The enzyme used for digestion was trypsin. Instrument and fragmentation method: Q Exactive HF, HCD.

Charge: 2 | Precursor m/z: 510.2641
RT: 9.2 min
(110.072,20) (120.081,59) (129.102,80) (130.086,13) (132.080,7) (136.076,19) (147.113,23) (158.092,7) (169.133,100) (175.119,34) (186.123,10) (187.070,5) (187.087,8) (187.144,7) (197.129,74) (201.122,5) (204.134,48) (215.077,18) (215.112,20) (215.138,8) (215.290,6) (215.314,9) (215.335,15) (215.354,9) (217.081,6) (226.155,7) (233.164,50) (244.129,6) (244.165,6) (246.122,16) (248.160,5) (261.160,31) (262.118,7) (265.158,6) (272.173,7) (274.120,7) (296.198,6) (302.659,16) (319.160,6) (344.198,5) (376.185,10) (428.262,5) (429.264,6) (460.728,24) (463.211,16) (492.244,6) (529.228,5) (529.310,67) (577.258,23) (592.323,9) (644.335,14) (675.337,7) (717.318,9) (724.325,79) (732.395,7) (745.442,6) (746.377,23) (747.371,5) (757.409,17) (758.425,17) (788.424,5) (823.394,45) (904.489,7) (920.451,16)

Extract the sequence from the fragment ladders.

Precursor m/z = 510.2641, charge = 2+, neutral mass = 1018.514 Da.

y ladder, starting at 19.018 for water plus a proton, read from the C-terminus:
y1 147.113: +128.095 = K
y2 204.134: +57.021 = G
y3 319.160: +115.026 = D
y4 376.185: +57.025 = G
y5 463.211: +87.026 = S
y6 577.258: +114.047 = N
y7 724.325: +147.067 = F
y8 823.394: +99.069 = V
y9 920.451: +97.057 = P
Interval from the last y ion to the full peptide (MH+): 99.07 = V

Reading from the N-terminal end, the b series starts at a proton (1.007):
b2 197.129: +196.122 = a gap that may be P + V (this step gives no order)
b3 296.198: +99.069 = V
b? 644.335: +348.137 = a gap, left open

The matching sequence is VPVFNSGDGK, which has a calculated mass of 1018.508 Da.

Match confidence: near certain
Peak labels: {"169.133": "a2", "129.102": "y1-H2O", "724.325": "y7", "197.129": "b2", "120.081": "immonium F", "204.134": "y2", "823.394": "y8", "460.728": "y9²⁺", "147.113": "y1", "577.258": "y6", "920.451": "y9", "463.211": "y5", "644.335": "b6", "130.086": "y1-NH3", "376.185": "y4", "186.123": "y2-H2O", "262.118": "internal-FN", "319.160": "y3", "296.198": "b3", "344.198": "internal-PVF"}